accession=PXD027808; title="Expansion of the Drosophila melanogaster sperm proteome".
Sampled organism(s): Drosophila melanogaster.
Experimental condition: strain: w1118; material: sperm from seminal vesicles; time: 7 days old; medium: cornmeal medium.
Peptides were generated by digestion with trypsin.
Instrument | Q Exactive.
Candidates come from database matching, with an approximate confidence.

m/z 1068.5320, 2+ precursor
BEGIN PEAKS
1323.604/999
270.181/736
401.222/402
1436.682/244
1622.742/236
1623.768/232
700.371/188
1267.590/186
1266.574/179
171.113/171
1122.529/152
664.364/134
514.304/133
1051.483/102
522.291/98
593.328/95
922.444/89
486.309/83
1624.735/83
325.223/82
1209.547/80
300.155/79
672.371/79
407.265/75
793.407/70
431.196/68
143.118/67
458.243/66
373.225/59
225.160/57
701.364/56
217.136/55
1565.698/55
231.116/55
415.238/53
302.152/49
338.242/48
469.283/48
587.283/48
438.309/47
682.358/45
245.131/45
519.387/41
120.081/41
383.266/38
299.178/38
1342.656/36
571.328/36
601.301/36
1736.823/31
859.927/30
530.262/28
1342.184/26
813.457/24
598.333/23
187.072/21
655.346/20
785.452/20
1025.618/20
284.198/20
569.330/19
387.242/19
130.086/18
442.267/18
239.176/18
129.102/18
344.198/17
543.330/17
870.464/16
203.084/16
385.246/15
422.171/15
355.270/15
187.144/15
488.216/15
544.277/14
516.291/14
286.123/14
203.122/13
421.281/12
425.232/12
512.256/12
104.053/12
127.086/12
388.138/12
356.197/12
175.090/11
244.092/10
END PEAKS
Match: GIVMIGEIGGSAEEEAADFLK (firm)
Mods: none; Formula: C93H150N22O33S; Monoisotopic mass: 2135.0456 Da
Marked peaks: immonium M 104.053; immonium F 120.081; y1-H2O 129.102; y1-NH3 130.086; a2 143.118; b2 171.113; internal GE 187.072; internal VM-CO 203.122; internal MI-CO 217.136; internal VM 231.116; internal MI 245.131; b3 270.181; internal IGE 300.155; internal MIG 302.152; internal IVM 344.198; a4 373.225; b4 401.222; y3 407.265; internal MIGE 431.196; a5 486.309; b5 514.304; y4 522.291; a6 543.330; b6 571.328; y5 593.328; y6 664.364; a7 672.371; b7-H2O 682.358; b7 700.371; a8 785.452; y7 793.407; b8 813.457; b9 870.464; y8 922.444; y9 1051.483; y10 1122.529; y11 1209.547; y12 1266.574; y13 1323.604; y14 1436.682; y16 1622.742